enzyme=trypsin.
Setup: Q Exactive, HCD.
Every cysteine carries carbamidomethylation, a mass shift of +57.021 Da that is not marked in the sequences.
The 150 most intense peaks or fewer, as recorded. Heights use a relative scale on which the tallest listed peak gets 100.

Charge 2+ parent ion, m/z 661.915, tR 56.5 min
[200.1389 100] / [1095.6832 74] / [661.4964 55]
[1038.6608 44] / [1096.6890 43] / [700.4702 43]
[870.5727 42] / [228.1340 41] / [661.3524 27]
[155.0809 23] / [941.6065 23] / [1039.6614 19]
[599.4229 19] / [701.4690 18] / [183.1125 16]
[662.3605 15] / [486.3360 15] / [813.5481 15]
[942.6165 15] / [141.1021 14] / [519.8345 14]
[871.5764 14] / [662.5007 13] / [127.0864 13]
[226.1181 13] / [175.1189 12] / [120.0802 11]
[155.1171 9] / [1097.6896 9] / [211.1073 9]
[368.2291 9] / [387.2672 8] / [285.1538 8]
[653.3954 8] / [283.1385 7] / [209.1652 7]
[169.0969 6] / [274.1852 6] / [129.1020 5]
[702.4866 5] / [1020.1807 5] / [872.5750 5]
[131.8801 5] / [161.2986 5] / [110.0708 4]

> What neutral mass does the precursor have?
Applying (m/z − 1.00728) × 2 yields 1321.815 Da.

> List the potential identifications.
{"NIGPAGLTLVIVR": 0.98}

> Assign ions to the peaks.
y1 +R = 175.1189 | y2 +V = 274.1852 | y3 +I = 387.2672 | y4 +V = 486.3360 | y5 +L = 599.4229 | y6 +T = 700.4702 | y7 +L = 813.5481 | y8 +G = 870.5727 | y9 +A = 941.6065 | y10 +P = 1038.6608 | y10++ = 519.8345 | y11 +G = 1095.6832 | b2 +NI = 228.1340 | b3 +G = 285.1538 | b2-NH3 = 211.1073 | a2 = 200.1389 | parent-NH3++ = 653.3954 | int(GP-CO) = 127.0864 | int(PA-CO) = 141.1021 | int(GP) = 155.0809 | int(PA) = 169.0969 | int(GPA) = 226.1181 | int(GPAG) = 283.1385 | y6 13C = 701.4690 | y8 13C = 871.5764 | y8 13C2 = 872.5750 | y9 13C = 942.6165 | y10 13C = 1039.6614 | y11 13C = 1096.6890 | y11 13C2 = 1097.6896